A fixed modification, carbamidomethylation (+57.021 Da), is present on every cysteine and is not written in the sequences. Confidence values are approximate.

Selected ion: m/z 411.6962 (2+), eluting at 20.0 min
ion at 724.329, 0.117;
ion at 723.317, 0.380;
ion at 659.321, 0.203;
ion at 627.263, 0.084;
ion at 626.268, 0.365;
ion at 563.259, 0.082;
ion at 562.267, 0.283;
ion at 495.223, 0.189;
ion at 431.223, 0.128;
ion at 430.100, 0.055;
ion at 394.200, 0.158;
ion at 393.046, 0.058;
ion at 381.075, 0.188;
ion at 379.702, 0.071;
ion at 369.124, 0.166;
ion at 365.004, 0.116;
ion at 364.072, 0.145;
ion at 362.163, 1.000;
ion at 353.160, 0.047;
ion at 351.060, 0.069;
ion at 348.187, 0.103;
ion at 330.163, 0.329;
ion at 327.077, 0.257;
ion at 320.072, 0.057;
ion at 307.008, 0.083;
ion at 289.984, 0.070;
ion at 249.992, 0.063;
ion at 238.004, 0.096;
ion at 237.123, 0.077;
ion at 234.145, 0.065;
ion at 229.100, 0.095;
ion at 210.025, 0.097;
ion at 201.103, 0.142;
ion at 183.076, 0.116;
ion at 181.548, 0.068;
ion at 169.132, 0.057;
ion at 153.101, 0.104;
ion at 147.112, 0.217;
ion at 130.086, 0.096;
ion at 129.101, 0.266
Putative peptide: VPMM[+15.9949]NSK (confidence 95%)
Modified residues: oxidation on M4; Molecular formula: C33H59N9O11S2; Theoretical neutral mass: 821.3775 Da; Precursor error: +0.4 ppm; Matched intensity: 59%; Bond coverage: 6 of 6; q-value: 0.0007; Protein match: Plasma protease C1 inhibitor (SERPING1, P05155); Measured neutral mass: 821.378 Da
Peak annotations:
mz,ion
129.101,y1-H2O
130.086,y1-NH3
147.112,y1
169.132,a2
234.145,y2
330.163,y6-CH4SO 2+
348.187,y3
353.160,y6-H2O 2+
362.163,y6 2+
431.223,y4-CH4SO
495.223,y4
562.267,y5-CH4SO
626.268,y5
659.321,y6-CH4SO
723.317,y6

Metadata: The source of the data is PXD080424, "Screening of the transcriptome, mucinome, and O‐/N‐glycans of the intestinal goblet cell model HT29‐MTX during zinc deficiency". Taxon: Homo sapiens. Protease used: trypsin. Fragmentation: HCD; instrument: Orbitrap Eclipse.